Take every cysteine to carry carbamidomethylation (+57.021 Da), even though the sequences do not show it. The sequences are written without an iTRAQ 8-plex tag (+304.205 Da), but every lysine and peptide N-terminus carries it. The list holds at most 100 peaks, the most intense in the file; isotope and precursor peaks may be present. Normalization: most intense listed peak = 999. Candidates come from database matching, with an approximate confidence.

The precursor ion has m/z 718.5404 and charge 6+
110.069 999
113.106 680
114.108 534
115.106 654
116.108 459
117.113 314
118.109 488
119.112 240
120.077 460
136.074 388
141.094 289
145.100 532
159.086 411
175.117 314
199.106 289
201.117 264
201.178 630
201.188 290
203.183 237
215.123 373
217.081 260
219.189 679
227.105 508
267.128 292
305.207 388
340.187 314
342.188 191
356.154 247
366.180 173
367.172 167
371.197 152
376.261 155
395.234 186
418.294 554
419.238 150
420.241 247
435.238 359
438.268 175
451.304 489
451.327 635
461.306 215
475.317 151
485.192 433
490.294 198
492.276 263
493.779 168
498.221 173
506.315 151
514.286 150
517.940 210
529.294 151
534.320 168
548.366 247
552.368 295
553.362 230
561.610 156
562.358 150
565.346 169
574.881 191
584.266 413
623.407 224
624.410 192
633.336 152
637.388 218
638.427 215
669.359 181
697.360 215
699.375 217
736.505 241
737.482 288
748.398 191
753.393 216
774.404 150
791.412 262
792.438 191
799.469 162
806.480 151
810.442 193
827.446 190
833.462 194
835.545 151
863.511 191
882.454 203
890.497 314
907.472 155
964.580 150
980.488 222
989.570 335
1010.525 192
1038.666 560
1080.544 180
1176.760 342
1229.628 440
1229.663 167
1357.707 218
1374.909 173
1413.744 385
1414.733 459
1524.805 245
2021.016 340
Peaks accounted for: 451.327 y1, 552.368 y2, 623.407 y3, 835.545 y5, 461.306 b1, 493.779 b6++, 529.294 b7++, 1229.628 b9, 1357.707 b10, 1414.733 b11, 517.940 b12+++, 561.610 b13+++, 110.069 imm H, 136.074 imm Y, 113.106 tag reporter, 114.108 tag reporter, 115.106 tag reporter, 116.108 tag reporter, 117.113 tag reporter, 118.109 tag reporter, 119.112 tag reporter
Candidates, best first:
* RPEEIGAGDQGHMFGYATDETPELMPLSHVLATK - 90%
Share of listed intensity explained: 28%
Cleavages seen: 12 of 33
Species: Arachis hypogaea
Measured neutral mass: 4305.199 Da

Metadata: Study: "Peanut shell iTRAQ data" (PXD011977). Origin (species): Arachis hypogaea. The sample: run type: fraction series; material: shell; extract: high-pH reversed-phase peptide fraction; itraq channels: mixed treatment conditions. The protease used was trypsin. Acquisition was done on TripleTOF 5600.